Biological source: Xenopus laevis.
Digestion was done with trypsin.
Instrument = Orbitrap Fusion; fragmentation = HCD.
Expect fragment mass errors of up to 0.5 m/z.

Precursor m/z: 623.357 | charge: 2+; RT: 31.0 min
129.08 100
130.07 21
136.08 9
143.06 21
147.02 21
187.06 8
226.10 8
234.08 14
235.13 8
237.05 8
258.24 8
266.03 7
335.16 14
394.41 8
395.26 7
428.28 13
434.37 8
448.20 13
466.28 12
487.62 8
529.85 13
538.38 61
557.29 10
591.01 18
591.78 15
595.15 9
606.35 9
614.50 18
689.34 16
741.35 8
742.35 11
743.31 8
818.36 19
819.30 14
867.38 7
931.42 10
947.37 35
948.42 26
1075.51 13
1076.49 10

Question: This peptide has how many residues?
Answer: Residue count: 11.

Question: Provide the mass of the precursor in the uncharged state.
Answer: Mass (neutral) 1244.699 Da, computed as (m/z − 1.00728) × 2.

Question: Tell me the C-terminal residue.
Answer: Lysine, written K.

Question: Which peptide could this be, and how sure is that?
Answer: GIKEELQLTSK
Posterior probability: 99%

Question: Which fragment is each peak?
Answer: y1-18 (129.08), y9^2+ (538.38), y8 (947.37), y8 iso1 (948.42), y1 (147.02), a2 (143.06), y7 (818.36), precursor-18^2+ (614.50), y6 (689.34), y3 (335.16), y2 (234.08), y4 (448.20), y9 (1075.51), b4 (428.28), b5 (557.29), y9 iso1 (1076.49)

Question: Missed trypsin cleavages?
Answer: Yes; the enzyme missed 1, after K3.

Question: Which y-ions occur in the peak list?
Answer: y1, y2, y3, y4, y6, y7, y8 and y9.